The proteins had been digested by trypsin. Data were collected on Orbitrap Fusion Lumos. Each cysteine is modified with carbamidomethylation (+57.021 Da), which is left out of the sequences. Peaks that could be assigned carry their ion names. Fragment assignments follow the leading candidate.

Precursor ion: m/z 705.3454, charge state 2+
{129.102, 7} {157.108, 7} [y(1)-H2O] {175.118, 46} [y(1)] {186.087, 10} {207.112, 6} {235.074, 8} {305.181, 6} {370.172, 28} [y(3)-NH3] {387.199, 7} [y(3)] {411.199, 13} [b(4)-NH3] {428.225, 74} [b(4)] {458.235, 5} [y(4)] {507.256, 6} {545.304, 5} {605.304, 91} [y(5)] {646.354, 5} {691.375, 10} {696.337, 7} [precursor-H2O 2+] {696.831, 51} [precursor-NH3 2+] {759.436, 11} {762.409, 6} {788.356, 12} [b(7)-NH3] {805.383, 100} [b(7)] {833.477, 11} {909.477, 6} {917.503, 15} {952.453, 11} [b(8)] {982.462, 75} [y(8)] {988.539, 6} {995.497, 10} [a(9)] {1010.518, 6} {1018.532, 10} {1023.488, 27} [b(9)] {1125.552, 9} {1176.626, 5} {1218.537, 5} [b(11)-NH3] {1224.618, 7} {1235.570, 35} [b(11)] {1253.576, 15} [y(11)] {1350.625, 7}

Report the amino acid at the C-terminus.
Arginine, symbol R.

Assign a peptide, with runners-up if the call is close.
RGVDYVDFAPDR [0.99]